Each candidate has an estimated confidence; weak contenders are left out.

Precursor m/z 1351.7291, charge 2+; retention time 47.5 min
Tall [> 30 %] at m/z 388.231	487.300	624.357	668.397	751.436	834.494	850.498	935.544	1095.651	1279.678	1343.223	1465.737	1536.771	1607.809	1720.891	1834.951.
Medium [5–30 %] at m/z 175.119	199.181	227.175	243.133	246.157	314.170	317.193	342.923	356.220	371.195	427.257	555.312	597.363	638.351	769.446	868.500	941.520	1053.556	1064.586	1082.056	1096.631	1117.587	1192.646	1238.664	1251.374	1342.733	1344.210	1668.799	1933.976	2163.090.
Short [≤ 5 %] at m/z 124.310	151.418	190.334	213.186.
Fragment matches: y1 at 175.12 | y2 at 246.16 | y3 at 317.19 | y4 at 388.23 | y5 at 487.30 | y6 at 624.36 | y8 at 834.49 | y9 at 935.54 | y10 at 1064.59 | y11 at 1192.65 | y12 at 1279.68 | y14 at 1465.74 | y15 at 1536.77 | y16 at 1607.81 | y17 at 1720.89 | y18 at 1834.95 | y21++ at 1053.56 | y22 at 2163.09 | y22++ at 1082.06 | y23++ at 1117.59 | y25++ at 1238.66 | b2 at 227.18 | b6 at 597.36 | b7 at 668.40 | b8 at 769.45 | b9 at 868.50 | b11 at 1095.65 | b8-H2O at 751.44 | b9-H2O at 850.50 | a2 at 199.18 | parent-H2O++ at 1342.73 | parent-NH3++ at 1343.22 | int. LE at 243.13 | int. LEA at 314.17 | int. LLE at 356.22 | int. LEAG at 371.20 | int. LLEA at 427.26
Possible peptides:
  LLLEAGATVNLAAGESQETPLHVAAAR (confidence 0.99)
Modifications: none; Source protein: Ankyrin repeat and SOCS box protein 16 (ASB16, Q96NS5); Position in protein: 194-220; Species: Homo sapiens

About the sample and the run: Species of origin: Homo sapiens. Digest: trypsin. MS/MS fragmentation: HCD.